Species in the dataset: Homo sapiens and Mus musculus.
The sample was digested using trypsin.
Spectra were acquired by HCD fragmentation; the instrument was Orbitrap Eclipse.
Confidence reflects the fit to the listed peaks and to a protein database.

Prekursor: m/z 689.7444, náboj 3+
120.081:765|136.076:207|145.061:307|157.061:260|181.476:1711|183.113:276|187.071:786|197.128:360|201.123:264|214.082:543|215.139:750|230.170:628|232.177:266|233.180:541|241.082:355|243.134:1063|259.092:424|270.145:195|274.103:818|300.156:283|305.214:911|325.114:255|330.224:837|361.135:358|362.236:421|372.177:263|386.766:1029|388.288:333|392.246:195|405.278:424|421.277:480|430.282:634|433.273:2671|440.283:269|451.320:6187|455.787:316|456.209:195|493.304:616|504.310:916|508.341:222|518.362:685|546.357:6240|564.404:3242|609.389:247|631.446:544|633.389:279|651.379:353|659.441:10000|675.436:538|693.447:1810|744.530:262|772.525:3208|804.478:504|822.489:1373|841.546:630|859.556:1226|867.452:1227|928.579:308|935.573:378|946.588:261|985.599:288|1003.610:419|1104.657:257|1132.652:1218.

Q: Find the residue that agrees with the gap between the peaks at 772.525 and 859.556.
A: Difference 87.031, in line with serine (S) (residue mass 87.032).

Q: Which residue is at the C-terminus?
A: Lysine, written K.

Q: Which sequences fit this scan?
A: [+304.2071]-GALLLSSGELEELK[+304.2071] 0.99

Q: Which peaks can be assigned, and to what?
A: y1 = 451.32, y2 = 564.40, y3 = 693.45, y4 = 822.49, y5 = 935.57, b1 = 362.24, b2 = 433.27, b3 = 546.36, b4 = 659.44, b5 = 772.53, b6 = 859.56, b7 = 946.59, b8 = 1003.61, b9 = 1132.65, y3-H2O = 675.44, y4-H2O = 804.48, b6-H2O = 841.55, b7-H2O = 928.58, b8-H2O = 985.60, a2 = 405.28, a3 = 518.36, a4 = 631.45, a5 = 744.53, a9 = 1104.66, SG internal = 145.06, LS-H2O internal = 183.11, GE internal = 187.07, LS internal = 201.12, EL-CO internal = 215.14, EE-H2O internal = 241.08, EL internal = 243.13, EE internal = 259.09, SGE internal = 274.10, GEL internal = 300.16, SSGE internal = 361.14, ELE internal = 372.18, intact tag = 305.21

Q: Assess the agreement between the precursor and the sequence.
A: The error is -0.3 ppm relative to the theoretical m/z of 689.7446.